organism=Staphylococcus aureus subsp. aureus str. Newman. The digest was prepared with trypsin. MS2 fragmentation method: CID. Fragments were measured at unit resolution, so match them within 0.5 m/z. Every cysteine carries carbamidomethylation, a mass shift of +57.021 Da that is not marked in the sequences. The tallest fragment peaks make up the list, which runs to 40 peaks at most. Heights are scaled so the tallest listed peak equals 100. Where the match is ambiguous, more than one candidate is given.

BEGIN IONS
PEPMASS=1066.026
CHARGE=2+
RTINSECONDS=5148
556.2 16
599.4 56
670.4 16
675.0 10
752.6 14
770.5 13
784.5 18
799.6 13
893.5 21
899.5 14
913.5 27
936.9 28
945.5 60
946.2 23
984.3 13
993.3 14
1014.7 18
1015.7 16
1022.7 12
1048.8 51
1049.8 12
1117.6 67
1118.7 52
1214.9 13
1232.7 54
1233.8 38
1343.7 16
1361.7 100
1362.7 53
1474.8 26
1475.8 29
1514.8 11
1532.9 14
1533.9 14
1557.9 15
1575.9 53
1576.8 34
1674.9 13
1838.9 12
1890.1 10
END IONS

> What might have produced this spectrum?
IQSQVTIEDGFENAPHAFK - 99%

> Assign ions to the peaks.
1361.7 = y12, 1117.6 = y10, 945.5 = y17 2+, 599.4 = y5, 1232.7 = y11, 1575.9 = y14, 1362.7 = y12 iso1, 1118.7 = y10 iso1, 1233.8 = y11 iso1, 1576.8 = y14 iso1, 1475.8 = y13 iso1, 913.5 = y8, 1474.8 = y13, 784.5 = y7, 1014.7 = b9, 670.4 = y6, 1343.7 = y12-H2O, 556.2 = b5, 1557.9 = y14-H2O, 752.6 = b7-H2O, 899.5 = b8, 993.3 = b18 2+, 1532.9 = b14, 1533.9 = b14 iso1, 1674.9 = y15, 770.5 = b7, 1514.8 = b14-H2O, 1890.1 = y17

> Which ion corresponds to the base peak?
The signal at m/z 1361.7 is annotated y12: the last 12 residues (EDGFENAPHAFK), charge 1+.

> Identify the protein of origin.
Uncharacterized protein (NWMN_2091, A0A0H3KI57), residues 298 to 316.